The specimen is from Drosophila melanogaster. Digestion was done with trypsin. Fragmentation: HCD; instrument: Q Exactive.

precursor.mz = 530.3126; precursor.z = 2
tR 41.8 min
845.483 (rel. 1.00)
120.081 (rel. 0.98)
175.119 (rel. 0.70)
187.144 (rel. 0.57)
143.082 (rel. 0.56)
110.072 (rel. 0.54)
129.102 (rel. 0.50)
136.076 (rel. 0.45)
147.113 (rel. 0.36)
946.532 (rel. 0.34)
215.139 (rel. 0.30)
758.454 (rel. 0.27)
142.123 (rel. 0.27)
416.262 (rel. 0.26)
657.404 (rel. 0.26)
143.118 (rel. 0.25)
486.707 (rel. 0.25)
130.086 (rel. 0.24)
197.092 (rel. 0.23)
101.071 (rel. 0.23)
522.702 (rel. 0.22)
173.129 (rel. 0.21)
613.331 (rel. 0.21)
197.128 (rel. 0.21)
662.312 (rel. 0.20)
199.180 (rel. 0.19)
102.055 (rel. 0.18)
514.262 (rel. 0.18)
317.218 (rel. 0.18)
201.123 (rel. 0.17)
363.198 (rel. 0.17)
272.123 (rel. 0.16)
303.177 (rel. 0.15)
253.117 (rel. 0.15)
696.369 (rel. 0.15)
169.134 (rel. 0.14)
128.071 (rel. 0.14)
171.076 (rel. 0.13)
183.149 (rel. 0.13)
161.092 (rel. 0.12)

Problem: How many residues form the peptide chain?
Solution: A total of 9 residues.

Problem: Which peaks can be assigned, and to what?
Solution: imm Q 101.07, y(1) 175.12, a(2) 187.14, b(2)-H2O 197.13, b(2) 215.14, y(2) 303.18, y(3) 416.26, y(5) 657.40, y(6) 758.45, y(7) 845.48, y(8) 946.53

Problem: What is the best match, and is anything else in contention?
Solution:
#1 LTSTQLLQR (confidence 99%)

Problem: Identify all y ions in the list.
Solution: y1, y2, y3, y5, y6, y7 and y8.

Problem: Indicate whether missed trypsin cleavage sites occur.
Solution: None present.

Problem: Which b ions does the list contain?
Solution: b2.

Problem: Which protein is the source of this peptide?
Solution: Suppressor of variegation 2-10, isoform I (Su(var)2-10, A1Z7P5), residues 325 to 333; it is shared, with other genes numbering 2.